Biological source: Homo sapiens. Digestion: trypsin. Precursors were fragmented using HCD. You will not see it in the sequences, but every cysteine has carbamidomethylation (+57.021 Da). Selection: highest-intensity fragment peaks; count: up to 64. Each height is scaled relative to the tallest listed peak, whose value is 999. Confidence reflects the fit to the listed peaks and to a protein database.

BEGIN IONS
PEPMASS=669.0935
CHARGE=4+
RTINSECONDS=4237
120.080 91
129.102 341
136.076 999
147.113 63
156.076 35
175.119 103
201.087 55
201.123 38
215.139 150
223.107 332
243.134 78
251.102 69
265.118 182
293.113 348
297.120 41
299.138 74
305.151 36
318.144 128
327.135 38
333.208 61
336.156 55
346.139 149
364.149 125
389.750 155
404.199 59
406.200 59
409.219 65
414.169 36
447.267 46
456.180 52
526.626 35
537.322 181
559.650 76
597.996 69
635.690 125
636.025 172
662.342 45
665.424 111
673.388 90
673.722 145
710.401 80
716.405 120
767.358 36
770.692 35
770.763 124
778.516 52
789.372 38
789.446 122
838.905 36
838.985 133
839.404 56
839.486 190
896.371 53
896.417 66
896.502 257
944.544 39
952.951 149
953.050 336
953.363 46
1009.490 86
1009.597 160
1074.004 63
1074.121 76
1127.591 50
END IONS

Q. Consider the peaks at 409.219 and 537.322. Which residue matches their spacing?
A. Gap 128.103: lysine (K), residue mass 128.095.

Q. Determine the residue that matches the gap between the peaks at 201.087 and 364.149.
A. Gap of 163.062 observed, consistent with residue mass 163.063 for tyrosine (Y).

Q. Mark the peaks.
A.
| m/z | ion |
|---|---|
| 175.119 | y1 |
| 409.219 | y3 |
| 537.322 | y4 |
| 333.208 | y5^2+ |
| 389.750 | y6^2+ |
| 447.267 | y7^2+ |
| 526.626 | y14^3+ |
| 559.650 | y15^3+ |
| 201.087 | b2 |
| 364.149 | b3 |
| 346.139 | b3-H2O |
| 789.372 | b14-NH3^2+ |
| 336.156 | a3 |
| 406.200 | YEI internal |
| 414.169 | SYY internal |
| 456.180 | YYE internal |
| 136.076 | Imm-Y |

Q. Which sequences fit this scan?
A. (+42.01)-ASYYEILDVPRSASADDIKKAYR (prob. 99%)

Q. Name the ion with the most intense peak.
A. Peak m/z 136.076 -> Imm-Y: the immonium ion of tyrosine.

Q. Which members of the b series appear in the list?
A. b2 and b3.

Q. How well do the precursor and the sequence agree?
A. With a calculated m/z of 669.0934, the error comes to +0.1 ppm.

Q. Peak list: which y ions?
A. y1, y3, y4, y5, y6, y7, y14 and y15.